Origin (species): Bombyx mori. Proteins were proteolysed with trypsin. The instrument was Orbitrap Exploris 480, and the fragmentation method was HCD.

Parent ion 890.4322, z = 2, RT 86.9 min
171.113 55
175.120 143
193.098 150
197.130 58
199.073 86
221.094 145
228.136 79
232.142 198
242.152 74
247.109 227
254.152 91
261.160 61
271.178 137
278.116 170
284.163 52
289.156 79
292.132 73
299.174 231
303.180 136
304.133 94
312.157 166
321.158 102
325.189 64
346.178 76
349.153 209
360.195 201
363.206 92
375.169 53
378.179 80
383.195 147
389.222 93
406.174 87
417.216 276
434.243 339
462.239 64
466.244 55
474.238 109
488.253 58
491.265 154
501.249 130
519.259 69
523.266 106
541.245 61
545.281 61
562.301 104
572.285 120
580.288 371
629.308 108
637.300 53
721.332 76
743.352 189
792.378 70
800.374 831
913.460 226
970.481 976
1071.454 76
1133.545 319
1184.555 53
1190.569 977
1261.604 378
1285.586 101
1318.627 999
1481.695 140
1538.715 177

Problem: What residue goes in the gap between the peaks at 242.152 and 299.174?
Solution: The interval measures 57.022 and matches glycine (G), residue mass 57.021.

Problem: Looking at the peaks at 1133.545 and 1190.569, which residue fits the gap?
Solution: Here the gap is 57.024, a match for glycine (G) with its residue mass of 57.021.

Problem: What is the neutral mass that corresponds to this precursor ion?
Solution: In daltons, 1778.850, from (m/z − 1.00728) × 2.

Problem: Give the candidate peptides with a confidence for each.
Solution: AGLGYGAGYGLGYGGYAGR [confident]

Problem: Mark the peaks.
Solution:
  175.120 y1
  232.142 y2
  303.180 y3
  466.244 y4
  523.266 y5
  580.288 y6
  743.352 y7
  800.374 y8
  913.460 y9
  970.481 y10
  1133.545 y11
  1190.569 y12
  1261.604 y13
  1318.627 y14
  1481.695 y15
  1538.715 y16
  242.152 b3
  299.174 b4
  462.239 b5
  519.259 b6
  501.249 b6-H2O
  572.285 b7-H2O
  629.308 b8-H2O
  792.378 b9-H2O
  271.178 a4
  434.243 a5
  491.265 a6
  171.113 internal GL
  193.098 internal GY-CO
  221.094 internal GY
  228.136 internal GLG
  278.116 internal GYG
  292.132 internal YGA
  349.153 internal GYGA

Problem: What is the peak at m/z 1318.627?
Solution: mz=1318.627; ion=y14; description=the last 14 residues (GAGYGLGYGGYAGR), charge 1+

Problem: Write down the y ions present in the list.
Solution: y1, y2, y3, y4, y5, y6, y7, y8, y9, y10, y11, y12, y13, y14, y15 and y16.

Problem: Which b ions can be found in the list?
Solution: b3, b4, b5 and b6.